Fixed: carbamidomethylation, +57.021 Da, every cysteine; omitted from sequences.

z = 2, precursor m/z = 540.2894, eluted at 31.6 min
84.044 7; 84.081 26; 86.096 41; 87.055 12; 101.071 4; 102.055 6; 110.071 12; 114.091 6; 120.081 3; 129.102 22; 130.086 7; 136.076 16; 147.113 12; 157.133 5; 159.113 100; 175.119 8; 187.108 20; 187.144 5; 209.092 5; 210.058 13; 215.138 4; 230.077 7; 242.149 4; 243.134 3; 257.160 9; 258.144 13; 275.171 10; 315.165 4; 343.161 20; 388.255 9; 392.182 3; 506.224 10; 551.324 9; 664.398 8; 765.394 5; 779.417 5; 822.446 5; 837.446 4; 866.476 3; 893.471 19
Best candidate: SVNDLYIQK
Estimated confidence: very high, 99%
Molecular formula: C48H78N12O16
Monoisotopic mass: 1078.5659 Da
Bonds covered: 7 of 8
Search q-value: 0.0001
Protein match: Heparin cofactor 2 (SERPIND1, P05546)
Location: 220-228
Protein's organism: Homo sapiens
Precursor neutral mass: 1078.564 Da
Stretches of unproven order: S1-V2
Labelled peaks:
- immonium Q-NH3, 84.044
- immonium K-NH3, 84.081
- immonium L/I, 86.096
- immonium N, 87.055
- immonium Q, 101.071
- y1-H2O, 129.102
- y1-NH3, 130.086
- immonium Y, 136.076
- y1, 147.113
- a2, 159.113
- b2, 187.108
- internal ND, 230.077
- internal IQ, 242.149
- y2-H2O, 257.160
- y2-NH3, 258.144
- y2, 275.171
- internal NDL, 343.161
- y3, 388.255
- internal DLY, 392.182
- internal NDLY, 506.224
- y4, 551.324
- y5, 664.398
- y6, 779.417
- y7, 893.471

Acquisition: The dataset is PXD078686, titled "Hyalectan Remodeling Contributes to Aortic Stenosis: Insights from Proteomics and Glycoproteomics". The specimen is from Homo sapiens. Leaflets washed, sequential 0.5 M NaCl then 4 M GuHCl extraction; deglycosylation with PNGase F in H2 18O, reduction, alkylation, trypsin digestion, C18 cleanup; nanoLC-MS/MS data-dependent acquisition on Q Exactive HF. Proteins were cut into peptides with trypsin. Instrument: Q Exactive HF (fragmentation by HCD).